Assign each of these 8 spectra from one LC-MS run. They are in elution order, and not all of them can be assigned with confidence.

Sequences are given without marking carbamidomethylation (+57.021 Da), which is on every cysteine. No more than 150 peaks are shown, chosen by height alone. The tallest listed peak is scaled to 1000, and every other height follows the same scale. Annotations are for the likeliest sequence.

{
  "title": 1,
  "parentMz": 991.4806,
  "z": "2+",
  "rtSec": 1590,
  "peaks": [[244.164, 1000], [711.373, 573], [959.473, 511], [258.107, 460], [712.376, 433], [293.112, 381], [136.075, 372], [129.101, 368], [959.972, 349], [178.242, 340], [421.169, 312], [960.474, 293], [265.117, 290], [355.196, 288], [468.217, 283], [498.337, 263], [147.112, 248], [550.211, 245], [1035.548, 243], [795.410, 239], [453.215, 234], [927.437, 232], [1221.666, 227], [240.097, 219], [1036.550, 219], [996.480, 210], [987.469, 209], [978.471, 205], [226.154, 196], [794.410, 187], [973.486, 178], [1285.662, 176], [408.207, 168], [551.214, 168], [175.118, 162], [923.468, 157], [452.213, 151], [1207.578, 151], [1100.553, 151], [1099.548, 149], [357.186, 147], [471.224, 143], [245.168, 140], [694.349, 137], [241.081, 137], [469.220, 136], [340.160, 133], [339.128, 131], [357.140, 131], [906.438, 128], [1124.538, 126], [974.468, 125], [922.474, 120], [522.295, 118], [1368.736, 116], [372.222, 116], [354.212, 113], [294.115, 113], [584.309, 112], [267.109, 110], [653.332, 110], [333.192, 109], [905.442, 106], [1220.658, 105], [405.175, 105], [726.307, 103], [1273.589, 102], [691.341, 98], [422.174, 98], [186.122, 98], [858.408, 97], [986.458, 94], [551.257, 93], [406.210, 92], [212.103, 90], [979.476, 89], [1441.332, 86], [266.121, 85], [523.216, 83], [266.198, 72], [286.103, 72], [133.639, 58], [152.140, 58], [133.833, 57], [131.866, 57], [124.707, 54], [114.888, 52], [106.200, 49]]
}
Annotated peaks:
147.112 y1
244.164 y2
372.222 y3
711.373 y6
858.408 y7
986.458 y8
1099.548 y9
293.112 b2
421.169 b3
550.211 b4
129.101 y1-H2O
226.154 y2-H2O
354.212 y3-H2O
355.196 y3-NH3
694.349 y6-NH3
794.410 y7-CH4SO
922.474 y8-CH4SO
1035.548 y9-CH4SO
265.117 a2
333.192 internal FGK
340.160 internal PNQ
405.175 internal QEF
468.217 internal PNQQ
136.075 Imm-Y
245.168 y2 iso1
266.121 a2 iso1
294.115 b2 iso1
422.174 b3 iso1
469.220 internal PNQQ iso1
551.214 b4 iso1
712.376 y6 iso1
795.410 y7-CH4SO iso1
987.469 y8 iso1
1036.550 y9-CH4SO iso1
1100.553 y9 iso1
Best hit: YEQEFGKIQM(ox)PNQQPK isolated at M+1
Chance of being right: 99%
Molecular formula: C87H133N23O28S; Bonds covered: 10 of 15

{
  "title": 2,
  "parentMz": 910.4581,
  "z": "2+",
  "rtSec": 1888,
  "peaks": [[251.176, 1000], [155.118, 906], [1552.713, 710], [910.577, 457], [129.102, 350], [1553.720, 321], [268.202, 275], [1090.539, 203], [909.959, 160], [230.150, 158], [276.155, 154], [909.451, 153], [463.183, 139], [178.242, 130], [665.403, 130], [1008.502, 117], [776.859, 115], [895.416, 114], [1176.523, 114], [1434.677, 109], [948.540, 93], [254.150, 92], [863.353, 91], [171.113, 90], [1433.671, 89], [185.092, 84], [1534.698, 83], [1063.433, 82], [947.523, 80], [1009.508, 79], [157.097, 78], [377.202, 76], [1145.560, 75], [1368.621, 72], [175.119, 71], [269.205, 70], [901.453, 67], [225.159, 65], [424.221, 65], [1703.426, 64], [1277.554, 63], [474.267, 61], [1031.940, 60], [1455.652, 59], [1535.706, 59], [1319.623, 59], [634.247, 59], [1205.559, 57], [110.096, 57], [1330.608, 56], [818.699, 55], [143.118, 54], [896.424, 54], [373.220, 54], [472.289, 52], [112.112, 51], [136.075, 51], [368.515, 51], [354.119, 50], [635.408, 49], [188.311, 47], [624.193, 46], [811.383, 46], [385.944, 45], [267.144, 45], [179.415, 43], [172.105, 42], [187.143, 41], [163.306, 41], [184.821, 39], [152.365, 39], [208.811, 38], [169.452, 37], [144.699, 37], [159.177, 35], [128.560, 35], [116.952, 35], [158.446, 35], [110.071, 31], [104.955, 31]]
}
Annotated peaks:
276.155 y2
377.202 y3
1090.539 y10
1205.559 y11
1368.621 y12
1455.652 y13
1552.713 y14
776.859 y14++
268.202 b2
901.453 b8
1330.608 b12
1534.698 y14-H2O
251.176 b2-NH3
112.112 a1
463.183 internal PSYD
634.247 internal PSYDGN
136.075 Imm-Y
269.205 b2 iso1
1535.706 y14-H2O iso1
1553.720 y14 iso1
Best hit: (+26)-LKPSYDGNTQAELTKE
Chance of being right: 85%
Precursor mass error: +0.9 ppm; Bonds covered: 9 of 15

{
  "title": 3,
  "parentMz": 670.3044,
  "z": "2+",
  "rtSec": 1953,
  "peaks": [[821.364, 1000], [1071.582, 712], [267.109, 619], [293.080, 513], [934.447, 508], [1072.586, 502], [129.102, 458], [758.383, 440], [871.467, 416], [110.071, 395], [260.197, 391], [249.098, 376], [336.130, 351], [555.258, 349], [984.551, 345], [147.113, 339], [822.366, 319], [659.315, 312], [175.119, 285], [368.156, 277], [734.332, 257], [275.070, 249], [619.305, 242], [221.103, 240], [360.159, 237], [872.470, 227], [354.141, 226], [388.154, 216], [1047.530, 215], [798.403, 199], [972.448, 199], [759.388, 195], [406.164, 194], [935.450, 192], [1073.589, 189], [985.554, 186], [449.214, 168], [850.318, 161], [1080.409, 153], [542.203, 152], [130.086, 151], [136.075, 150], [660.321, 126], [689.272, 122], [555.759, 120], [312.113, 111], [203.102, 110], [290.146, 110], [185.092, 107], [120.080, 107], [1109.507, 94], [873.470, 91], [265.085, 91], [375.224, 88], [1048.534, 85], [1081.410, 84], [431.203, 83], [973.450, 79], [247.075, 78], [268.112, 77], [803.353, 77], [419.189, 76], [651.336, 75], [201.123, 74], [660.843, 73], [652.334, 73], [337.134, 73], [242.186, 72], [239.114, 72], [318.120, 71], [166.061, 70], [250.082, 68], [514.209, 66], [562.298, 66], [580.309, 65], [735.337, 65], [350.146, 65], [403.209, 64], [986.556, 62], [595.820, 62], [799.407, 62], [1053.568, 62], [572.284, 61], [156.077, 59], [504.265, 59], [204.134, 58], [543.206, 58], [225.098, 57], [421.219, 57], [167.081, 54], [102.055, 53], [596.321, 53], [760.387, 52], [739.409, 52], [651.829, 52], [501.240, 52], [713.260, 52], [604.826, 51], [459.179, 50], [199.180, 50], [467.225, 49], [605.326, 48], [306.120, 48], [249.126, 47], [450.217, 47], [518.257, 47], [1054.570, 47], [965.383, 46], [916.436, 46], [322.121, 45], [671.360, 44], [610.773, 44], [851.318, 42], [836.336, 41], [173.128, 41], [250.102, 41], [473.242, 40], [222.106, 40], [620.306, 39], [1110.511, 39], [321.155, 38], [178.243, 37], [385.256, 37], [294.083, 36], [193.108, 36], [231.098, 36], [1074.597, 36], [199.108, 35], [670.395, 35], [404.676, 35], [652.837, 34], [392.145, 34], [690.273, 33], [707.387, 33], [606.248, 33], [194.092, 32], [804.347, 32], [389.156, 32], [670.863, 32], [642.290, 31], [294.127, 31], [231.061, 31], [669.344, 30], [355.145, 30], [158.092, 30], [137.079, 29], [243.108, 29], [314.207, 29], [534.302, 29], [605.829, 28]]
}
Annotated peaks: no ion series assigned
Best hit: not identified

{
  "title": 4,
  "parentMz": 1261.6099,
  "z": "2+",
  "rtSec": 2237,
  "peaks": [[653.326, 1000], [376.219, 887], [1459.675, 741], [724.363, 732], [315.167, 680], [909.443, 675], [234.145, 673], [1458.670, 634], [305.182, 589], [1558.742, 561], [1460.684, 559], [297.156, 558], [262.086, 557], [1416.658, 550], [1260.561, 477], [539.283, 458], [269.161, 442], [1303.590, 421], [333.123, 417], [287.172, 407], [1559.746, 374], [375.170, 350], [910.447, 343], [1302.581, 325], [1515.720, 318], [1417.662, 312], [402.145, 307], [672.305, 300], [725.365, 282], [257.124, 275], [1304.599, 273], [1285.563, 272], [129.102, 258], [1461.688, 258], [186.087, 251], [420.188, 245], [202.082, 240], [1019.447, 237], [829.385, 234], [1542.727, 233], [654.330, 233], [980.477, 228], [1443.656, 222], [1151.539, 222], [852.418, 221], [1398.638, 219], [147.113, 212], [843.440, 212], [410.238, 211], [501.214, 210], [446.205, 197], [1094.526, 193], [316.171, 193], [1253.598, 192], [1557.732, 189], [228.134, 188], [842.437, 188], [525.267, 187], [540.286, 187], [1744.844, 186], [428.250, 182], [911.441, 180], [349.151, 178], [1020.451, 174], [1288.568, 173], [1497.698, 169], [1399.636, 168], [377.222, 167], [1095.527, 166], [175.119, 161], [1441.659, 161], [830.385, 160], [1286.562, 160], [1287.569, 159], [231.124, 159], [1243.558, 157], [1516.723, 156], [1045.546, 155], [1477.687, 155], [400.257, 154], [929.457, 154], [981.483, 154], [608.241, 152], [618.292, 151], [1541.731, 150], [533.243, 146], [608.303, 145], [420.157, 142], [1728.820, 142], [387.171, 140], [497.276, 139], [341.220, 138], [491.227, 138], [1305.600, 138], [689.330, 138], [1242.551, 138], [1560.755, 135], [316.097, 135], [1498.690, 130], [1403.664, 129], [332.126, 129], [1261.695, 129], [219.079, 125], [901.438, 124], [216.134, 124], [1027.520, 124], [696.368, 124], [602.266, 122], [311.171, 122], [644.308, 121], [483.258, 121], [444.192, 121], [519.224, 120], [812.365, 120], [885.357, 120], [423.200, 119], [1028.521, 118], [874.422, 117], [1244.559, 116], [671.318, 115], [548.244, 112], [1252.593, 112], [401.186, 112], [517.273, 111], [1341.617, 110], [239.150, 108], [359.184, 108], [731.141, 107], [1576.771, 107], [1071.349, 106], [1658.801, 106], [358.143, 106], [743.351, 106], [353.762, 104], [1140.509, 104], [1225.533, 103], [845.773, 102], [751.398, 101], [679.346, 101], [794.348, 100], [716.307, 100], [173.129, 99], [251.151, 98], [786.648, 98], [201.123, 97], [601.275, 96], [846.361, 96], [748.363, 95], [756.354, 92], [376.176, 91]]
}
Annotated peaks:
147.113 y1
234.145 y2
305.182 y3
376.219 y4
539.283 y5
653.326 y6
724.363 y7
852.418 y8
909.443 y9
980.477 y10
1094.526 y11
1151.539 y12
129.102 y1-H2O
216.134 y2-H2O
287.172 y3-H2O
257.124 internal AGQ
349.151 internal ANY
420.188 internal ANYA
377.222 y4 iso1
540.286 y5 iso1
654.330 y6 iso1
725.365 y7 iso1
910.447 y9 iso1
981.483 y10 iso1
1095.527 y11 iso1
Best hit: SGSIIN(deam)M(ox)ASVVGVHGNAGQANYAASK isolated at M+2
Chance of being right: 80%
Close rivals: SGSIINM(ox)ASVVGVHGNAGQANYAASK isolated at M+3, probability 5%
Deamidation and a 13C precursor both add about 1 Da.

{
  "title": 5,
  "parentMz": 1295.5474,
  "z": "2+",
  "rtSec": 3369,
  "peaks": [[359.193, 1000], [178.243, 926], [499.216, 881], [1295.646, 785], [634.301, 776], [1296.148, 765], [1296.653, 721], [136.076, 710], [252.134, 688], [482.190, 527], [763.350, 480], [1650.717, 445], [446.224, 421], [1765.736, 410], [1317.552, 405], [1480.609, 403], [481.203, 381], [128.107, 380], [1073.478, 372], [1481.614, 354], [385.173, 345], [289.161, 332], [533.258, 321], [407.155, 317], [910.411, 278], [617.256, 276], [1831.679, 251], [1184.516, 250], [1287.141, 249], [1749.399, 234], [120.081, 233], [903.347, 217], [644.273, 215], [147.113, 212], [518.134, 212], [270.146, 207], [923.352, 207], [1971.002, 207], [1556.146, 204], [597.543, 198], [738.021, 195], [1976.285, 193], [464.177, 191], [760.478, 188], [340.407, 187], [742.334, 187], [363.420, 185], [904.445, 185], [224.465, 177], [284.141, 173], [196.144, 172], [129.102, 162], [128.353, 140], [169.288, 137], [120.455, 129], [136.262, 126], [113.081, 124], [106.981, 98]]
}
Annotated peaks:
147.113 y1
359.193 y3
446.224 y4
533.258 y5
634.301 y6
763.350 y7
910.411 y8
1073.478 y9
1317.552 y11
1480.609 y12
1650.717 y14
1765.736 y15
270.146 b2
385.173 b3
499.216 b5
129.102 y1-H2O
1184.516 y10-H2O
252.134 b2-H2O
481.203 b5-H2O
482.190 b5-NH3
644.273 b6-H2O
923.352 b8-NH3
128.107 a1
120.081 Imm-F
136.076 Imm-Y
1481.614 y12 iso1
Best hit: (ac)-INDGGYYDGLYDEYFETSSPDK
Chance of being right: 55%

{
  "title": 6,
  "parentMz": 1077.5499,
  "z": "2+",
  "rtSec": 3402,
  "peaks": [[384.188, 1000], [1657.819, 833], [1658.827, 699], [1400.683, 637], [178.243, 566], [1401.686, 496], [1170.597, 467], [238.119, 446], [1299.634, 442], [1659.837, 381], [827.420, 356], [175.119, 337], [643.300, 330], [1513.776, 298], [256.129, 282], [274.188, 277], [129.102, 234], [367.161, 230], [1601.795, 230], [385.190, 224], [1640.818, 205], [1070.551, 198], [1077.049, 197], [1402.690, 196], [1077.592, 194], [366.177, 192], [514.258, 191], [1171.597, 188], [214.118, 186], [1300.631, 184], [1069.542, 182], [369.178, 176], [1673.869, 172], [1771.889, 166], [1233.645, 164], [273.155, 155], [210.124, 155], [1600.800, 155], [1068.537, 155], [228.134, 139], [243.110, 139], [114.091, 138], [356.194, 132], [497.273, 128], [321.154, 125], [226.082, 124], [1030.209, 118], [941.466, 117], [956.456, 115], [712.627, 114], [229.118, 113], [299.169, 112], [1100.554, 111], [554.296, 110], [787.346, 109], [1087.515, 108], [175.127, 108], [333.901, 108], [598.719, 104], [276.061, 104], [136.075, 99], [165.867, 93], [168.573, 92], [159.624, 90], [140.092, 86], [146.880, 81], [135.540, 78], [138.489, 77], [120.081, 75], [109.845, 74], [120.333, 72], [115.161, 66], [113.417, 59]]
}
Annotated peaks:
175.119 y1
514.258 y4
643.300 y5
827.420 y7
956.456 y8
1069.542 y9
1170.597 y10
1299.634 y11
1400.683 y12
1513.776 y13
1600.800 y14
1657.819 y15
256.129 b2
384.188 b3
497.273 b4
554.296 b5
1640.818 b15
1771.889 b16
941.466 y17-NH3++
238.119 b2-H2O
366.177 b3-H2O
367.161 b3-NH3
114.091 a1
228.134 a2
356.194 a3
1068.537 precursor-H2O++
243.110 internal NQ
299.169 internal QIG
385.190 b3 iso1
1070.551 y9 iso1
1171.597 y10 iso1
1300.631 y11 iso1
1401.686 y12 iso1
1402.690 y12 iso2
1601.795 y14 iso1
1658.827 y15 iso1
1659.837 y15 iso2
Best hit: (ac)-VNQIGSLTETLEAIEMAHR
Chance of being right: 65%

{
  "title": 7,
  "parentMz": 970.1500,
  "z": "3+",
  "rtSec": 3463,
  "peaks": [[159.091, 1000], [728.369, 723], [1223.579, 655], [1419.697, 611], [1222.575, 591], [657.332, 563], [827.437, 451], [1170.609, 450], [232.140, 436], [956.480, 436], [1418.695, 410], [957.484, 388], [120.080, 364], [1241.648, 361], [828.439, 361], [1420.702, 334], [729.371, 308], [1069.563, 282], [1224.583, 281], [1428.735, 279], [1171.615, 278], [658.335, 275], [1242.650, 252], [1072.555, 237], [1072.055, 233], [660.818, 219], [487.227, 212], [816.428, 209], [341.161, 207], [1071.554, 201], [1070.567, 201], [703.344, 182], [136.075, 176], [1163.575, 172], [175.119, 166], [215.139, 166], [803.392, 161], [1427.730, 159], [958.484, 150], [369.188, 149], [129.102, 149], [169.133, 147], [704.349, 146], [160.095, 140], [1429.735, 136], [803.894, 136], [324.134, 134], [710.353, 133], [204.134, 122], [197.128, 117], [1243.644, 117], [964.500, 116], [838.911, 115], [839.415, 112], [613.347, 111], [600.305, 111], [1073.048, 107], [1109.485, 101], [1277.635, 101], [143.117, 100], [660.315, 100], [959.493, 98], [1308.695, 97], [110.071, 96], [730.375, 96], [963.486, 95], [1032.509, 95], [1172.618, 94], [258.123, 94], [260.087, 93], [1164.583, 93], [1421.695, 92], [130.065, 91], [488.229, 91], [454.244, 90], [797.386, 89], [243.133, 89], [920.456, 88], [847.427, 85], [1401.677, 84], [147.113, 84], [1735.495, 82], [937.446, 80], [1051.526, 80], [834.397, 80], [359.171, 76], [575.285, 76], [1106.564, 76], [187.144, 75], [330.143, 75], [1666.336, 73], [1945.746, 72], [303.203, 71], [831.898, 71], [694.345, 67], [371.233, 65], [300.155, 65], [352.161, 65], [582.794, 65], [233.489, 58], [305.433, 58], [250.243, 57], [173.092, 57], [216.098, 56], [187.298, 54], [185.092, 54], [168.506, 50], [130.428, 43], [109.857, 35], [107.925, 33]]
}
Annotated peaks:
175.119 y1
232.140 y2
575.285 b5
703.344 b6
816.428 b7
963.486 b8
1222.575 b11
1418.695 b13
330.143 y3-NH3
920.456 y18-H2O++
1032.509 b9-H2O
1401.677 b13-NH3
260.087 internal SGD
341.161 internal WAT-H2O
359.171 internal WAT
454.244 internal PVWA
120.080 Imm-F
136.075 Imm-Y
159.091 Imm-W
160.095 Imm-W iso1
704.349 b6 iso1
1223.579 b11 iso1
1224.583 b11 iso2
1419.697 b13 iso1
1420.702 b13 iso2
1421.695 b13 iso3
Best hit: IPSYNQLFSGDPVWATLEIAGLGMDGR isolated at M+1
Chance of being right: 80%

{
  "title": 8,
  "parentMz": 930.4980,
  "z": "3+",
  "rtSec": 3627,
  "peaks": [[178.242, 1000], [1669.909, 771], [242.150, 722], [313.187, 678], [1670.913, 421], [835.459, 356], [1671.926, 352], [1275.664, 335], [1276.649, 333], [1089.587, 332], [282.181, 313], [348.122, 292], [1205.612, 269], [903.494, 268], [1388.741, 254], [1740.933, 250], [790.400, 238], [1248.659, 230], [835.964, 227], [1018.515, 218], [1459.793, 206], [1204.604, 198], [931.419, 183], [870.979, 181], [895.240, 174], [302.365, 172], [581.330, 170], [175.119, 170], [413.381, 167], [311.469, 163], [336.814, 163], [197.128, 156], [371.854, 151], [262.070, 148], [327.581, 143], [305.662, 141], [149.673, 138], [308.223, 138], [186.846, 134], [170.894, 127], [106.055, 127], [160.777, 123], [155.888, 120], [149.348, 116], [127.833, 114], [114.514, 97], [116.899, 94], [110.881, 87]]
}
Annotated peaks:
175.119 y1
790.400 y6
903.494 y7
1089.587 y9
1204.604 y10
1275.664 y11
1388.741 y12
1459.793 y13
1669.909 y15
835.459 y15++
1740.933 y16
870.979 y16++
242.150 b3
313.187 b4
282.181 internal LAP
348.122 internal AEM(ox)
581.330 internal PLALAD
835.964 y15++ iso1
1205.612 y10 iso1
1670.913 y15 iso1
1671.926 y15 iso2
Best hit: AGIAIAEM(ox)YLAPLALADSVLTE(me)NEKR
Chance of being right: 20%
Close rivals: AGIAIAEM(ox)YLAPLALADSVLTENE(me)KR, probability 20%
The site of the modification is ambiguous.

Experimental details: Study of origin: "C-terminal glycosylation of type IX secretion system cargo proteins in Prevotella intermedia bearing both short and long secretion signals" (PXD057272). The sample was obtained from Prevotella intermedia ATCC 25611 = DSM 20706. Conditions of this sample: strain: ATCC 25611; medium: brain-heart infusion and tryptic soy broth with hemin, vitamin K and cysteine; time: 24 h growth. Proteins were proteolysed with trypsin. Measured on Orbitrap Fusion Lumos.